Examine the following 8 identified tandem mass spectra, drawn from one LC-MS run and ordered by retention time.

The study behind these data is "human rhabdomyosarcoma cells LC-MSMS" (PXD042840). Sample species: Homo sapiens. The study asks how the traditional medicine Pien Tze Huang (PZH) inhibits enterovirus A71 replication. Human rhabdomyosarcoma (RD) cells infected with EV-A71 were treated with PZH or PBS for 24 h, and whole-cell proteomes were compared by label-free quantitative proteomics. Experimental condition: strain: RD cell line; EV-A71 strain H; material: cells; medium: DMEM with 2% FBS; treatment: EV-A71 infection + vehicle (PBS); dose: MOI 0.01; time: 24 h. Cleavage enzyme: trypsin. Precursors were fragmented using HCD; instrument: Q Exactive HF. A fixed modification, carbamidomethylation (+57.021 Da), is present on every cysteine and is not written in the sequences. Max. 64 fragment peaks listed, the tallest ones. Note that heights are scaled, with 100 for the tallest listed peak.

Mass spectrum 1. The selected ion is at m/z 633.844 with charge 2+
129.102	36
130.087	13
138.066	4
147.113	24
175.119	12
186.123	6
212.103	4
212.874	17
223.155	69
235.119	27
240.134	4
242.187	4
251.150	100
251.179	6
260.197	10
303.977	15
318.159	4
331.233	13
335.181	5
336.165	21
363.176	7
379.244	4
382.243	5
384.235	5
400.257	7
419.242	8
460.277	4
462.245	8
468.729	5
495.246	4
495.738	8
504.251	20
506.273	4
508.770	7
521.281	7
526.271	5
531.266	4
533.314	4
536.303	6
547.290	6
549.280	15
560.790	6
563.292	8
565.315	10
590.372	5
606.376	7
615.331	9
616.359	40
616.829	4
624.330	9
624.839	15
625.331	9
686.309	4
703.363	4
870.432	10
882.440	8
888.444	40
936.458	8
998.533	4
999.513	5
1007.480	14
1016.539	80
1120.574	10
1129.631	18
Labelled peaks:
y1-H2O+ 129.102
y1-NH3+ 130.087
y1+ 147.113
internal KG 186.123
a2+ 223.155
y2-H2O+ 242.187
b2+ 251.150
y2+ 260.197
y3+ 331.233
b3+ 379.244
b4-NH3+ 419.242
y4+ 460.277
b8++ 468.729
b9-H2O++ 495.246
b9-NH3++ 495.738
b9++ 504.251
y9++ 508.770
b5-NH3+ 547.290
b10++ 560.790
y10++ 565.315
precursor-H2O++ 624.839
precursor-NH3++ 625.331
y6+ 703.363
y8-H2O+ 870.432
y8+ 888.444
b8+ 936.458
y9-H2O+ 998.533
y9-NH3+ 999.513
b9+ 1007.480
y9+ 1016.539
b10+ 1120.574
y10+ 1129.631
First choice: HLKGQNEEALK
Estimated confidence: secure
Lower-ranked matches: none close
Mods: none | Calculated monoisotopic mass: 1265.6728 Da | Intensity explained: 67%

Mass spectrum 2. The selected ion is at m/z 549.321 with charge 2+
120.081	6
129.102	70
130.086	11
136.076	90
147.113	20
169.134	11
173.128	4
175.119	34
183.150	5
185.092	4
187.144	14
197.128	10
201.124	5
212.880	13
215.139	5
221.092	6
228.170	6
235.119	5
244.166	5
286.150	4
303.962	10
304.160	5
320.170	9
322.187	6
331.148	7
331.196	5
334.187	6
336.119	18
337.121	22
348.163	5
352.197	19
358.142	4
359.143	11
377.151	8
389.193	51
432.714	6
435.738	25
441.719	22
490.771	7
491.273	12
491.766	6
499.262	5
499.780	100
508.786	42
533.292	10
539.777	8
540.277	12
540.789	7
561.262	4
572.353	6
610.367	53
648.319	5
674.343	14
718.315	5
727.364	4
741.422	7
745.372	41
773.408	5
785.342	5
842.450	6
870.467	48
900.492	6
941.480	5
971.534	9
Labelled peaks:
y1+ 175.119
b2+ 228.170
y2-H2O+ 286.150
y2+ 304.160
y7++ 435.738
y4+ 561.262
y5+ 674.343
y6+ 773.408
y7+ 870.467
First choice: KVPVIQEER
Estimated confidence: probable
Lower-ranked matches: none close
Mods: none | Calculated monoisotopic mass: 1096.6241 Da | Intensity explained: 14%
Probable second peptide in the scan: TLHPDLGTDK (2+, m/z 548.79): y1+ 147.113, b2+ 215.139, b3+ 352.197, y5+ 533.292, y6+ 648.319, y7+ 745.372

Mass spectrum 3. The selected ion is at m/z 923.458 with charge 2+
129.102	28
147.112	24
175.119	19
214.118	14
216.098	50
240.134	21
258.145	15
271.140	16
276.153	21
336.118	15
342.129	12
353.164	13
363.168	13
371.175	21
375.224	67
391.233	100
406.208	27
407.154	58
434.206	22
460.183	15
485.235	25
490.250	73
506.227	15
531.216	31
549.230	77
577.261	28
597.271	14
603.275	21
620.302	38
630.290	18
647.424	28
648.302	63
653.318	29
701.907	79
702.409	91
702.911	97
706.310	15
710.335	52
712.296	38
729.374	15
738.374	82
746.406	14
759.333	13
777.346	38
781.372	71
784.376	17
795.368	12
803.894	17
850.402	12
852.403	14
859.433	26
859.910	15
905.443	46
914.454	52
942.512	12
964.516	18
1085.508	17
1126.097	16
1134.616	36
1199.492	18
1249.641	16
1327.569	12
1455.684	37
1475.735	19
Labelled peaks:
y1-H2O+ 129.102
y1+ 147.112
b2+ 240.134
internal GLS 258.145
internal PED 342.129
b3-H2O+ 353.164
b3+ 371.175
y3+ 391.233
b5+ 597.271
y5+ 647.424
b6+ 712.296
y13-H2O++ 729.374
y13++ 738.374
y14++ 803.894
b15++ 850.402
y15-NH3++ 859.433
precursor-H2O++ 914.454
y8+ 964.516
y10+ 1134.616
b11+ 1199.492
y11+ 1249.641
b13+ 1455.684
y13+ 1475.735
First choice: (pyro)-QKMPEDGLSDDKKPFK
Estimated confidence: secure
Lower-ranked matches: none close
Mods: cyclisation to pyroglutamate on the N-terminus | Calculated monoisotopic mass: 1844.8979 Da | Intensity explained: 32%

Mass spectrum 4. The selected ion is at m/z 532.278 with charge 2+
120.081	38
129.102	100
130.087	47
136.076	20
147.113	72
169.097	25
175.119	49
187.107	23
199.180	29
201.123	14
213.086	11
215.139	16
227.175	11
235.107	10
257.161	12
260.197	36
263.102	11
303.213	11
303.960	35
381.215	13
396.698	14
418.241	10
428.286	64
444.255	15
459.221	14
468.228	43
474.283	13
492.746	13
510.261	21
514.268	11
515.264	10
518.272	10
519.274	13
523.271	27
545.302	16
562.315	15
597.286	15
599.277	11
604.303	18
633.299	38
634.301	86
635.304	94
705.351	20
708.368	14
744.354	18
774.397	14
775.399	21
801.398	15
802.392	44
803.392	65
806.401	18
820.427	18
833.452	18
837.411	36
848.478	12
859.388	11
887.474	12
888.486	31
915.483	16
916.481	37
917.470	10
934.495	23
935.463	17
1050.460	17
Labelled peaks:
immonium F 120.081
y1+ 175.119
b4+ 474.283
precursor-H2O++ 523.271
b6+ 705.351
b7+ 802.392
y7+ 803.392
y8+ 916.481
First choice: FLRGCAPSR
Estimated confidence: secure
Lower-ranked matches: none close
Mods: only the fixed ones | Calculated monoisotopic mass: 1062.5393 Da | Intensity explained: 18%

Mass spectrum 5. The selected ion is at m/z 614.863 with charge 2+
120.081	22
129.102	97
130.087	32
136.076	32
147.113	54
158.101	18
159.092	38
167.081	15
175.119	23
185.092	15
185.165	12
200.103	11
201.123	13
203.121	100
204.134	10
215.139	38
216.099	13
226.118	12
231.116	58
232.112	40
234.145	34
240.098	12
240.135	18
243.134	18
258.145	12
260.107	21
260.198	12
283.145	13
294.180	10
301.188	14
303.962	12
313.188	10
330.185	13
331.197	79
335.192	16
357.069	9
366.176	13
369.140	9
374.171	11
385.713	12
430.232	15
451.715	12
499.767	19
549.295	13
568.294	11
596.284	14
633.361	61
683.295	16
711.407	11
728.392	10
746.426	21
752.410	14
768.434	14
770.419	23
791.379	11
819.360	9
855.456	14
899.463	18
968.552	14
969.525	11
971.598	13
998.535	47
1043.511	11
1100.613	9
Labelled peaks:
y1-H2O+ 129.102
y1-NH3+ 130.087
y1+ 147.113
y2+ 234.145
b2-H2O+ 240.135
b2+ 258.145
y3-H2O+ 313.188
y3+ 331.197
b5-NH3+ 568.294
y10+ 1100.613
First choice: KEIDVISIPSK
Estimated confidence: secure
Lower-ranked matches: none close
Mods: none | Calculated monoisotopic mass: 1227.7075 Da | Intensity explained: 25%
Probable second peptide in the scan: MVVEHPEFLK (2+, m/z 614.83): b2+ 231.116, y2+ 260.198, b3+ 330.185, b5+ 596.284, y5+ 633.361, y6+ 770.419, y7+ 899.463, y8+ 998.535

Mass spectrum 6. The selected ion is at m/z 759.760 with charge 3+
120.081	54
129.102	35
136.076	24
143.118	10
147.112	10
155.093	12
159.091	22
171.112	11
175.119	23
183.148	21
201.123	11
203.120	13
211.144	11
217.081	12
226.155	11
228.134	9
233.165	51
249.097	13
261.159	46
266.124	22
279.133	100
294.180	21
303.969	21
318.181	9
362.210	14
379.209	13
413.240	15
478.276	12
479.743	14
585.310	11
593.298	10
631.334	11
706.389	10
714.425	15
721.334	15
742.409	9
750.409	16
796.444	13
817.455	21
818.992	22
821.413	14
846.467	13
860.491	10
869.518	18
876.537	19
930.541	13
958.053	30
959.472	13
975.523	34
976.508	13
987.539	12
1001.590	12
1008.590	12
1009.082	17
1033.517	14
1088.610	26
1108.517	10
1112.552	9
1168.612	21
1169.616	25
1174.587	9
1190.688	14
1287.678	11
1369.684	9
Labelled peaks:
y1+ 175.119
b3+ 228.134
y5+ 631.334
y7+ 817.455
y8+ 930.541
y9+ 987.539
y10+ 1088.610
First choice: AGVSNIVAVHAAVTGLSVEEVVR
Estimated confidence: probable
Lower-ranked matches: none close
Mods: none | Calculated monoisotopic mass: 2276.2488 Da | Intensity explained: 10%

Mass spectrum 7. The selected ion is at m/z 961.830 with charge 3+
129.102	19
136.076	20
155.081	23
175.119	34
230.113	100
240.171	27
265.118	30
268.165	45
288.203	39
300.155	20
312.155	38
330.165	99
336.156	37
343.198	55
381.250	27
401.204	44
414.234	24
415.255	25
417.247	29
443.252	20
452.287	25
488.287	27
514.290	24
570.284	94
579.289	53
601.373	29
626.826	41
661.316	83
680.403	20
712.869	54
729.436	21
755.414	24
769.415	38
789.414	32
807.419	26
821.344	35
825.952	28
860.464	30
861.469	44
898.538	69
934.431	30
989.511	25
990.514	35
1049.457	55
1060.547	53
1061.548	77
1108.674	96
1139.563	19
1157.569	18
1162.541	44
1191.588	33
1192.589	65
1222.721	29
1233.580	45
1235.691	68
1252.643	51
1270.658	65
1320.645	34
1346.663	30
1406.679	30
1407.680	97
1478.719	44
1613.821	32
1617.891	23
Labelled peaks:
y1-H2O+ 129.102
internal PG 155.081
y4-H2O++ 230.113
b3-NH3+ 265.118
internal IPG 268.165
internal ALD 300.155
internal IPGI 381.250
internal PGILA 452.287
b12-H2O++ 570.284
b12++ 579.289
b13-H2O++ 626.826
y6+ 661.316
b15++ 712.869
b16++ 769.415
y15++ 807.419
y7+ 821.344
b17++ 825.952
b18++ 861.469
y8+ 934.431
y9+ 1049.457
b12-H2O+ 1139.563
b12+ 1157.569
y10+ 1162.541
y11+ 1233.580
b13-H2O+ 1252.643
b13+ 1270.658
y12+ 1346.663
y15+ 1613.821
First choice: (pyro)-QVASHVGLHSASIPGILALDLCPSDTNK
Estimated confidence: probable
Lower-ranked matches: none close
Mods: cyclisation to pyroglutamate on the N-terminus | Calculated monoisotopic mass: 2882.4596 Da | Intensity explained: 44%

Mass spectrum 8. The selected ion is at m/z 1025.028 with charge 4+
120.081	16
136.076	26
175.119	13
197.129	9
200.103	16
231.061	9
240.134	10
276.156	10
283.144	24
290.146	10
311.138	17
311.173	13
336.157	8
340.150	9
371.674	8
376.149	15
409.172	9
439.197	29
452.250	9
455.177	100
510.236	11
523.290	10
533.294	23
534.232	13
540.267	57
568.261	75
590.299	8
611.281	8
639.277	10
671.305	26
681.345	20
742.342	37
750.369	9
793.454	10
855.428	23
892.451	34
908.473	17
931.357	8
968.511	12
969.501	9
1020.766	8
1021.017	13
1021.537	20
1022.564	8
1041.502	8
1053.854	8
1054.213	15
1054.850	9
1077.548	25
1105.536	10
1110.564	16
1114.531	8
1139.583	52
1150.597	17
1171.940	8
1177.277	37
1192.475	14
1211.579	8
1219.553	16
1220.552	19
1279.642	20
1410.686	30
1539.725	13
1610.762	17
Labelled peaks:
immonium Y 136.076
y1+ 175.119
a2+ 197.129
internal AQ 200.103
internal DD 231.061
y5++ 336.157
b3+ 340.150
y6++ 371.674
b4+ 455.177
a5+ 540.267
b5+ 568.261
y5+ 671.305
b6+ 681.345
y6+ 742.342
b7-H2O+ 750.369
y7+ 855.428
y15++ 892.451
y8+ 968.511
precursor-NH3++++ 1020.766
precursor-NH3++++ iso1 1021.017
y28+++ 1077.548
y29+++ 1110.564
y30+++ 1139.583
y31+++ 1177.277
y12+ 1410.686
First choice: (pyro)-QIDDILSVASVRPAVLQVECHPYLAQNELIAHCQAR
Estimated confidence: probable
Lower-ranked matches: none close
Mods: cyclisation to pyroglutamate on the N-terminus | Calculated monoisotopic mass: 4096.0623 Da | Intensity explained: 57%
Probable second peptide in the scan: FYQAEMEELDFISAVEK (2+, m/z 1024.99): y2+ 276.156, b2+ 311.138, b3+ 439.197, b4+ 510.236, y5+ 533.294, b5+ 639.277, y8+ 908.473, y10+ 1150.597, y11+ 1279.642, y13+ 1539.725, y14+ 1610.762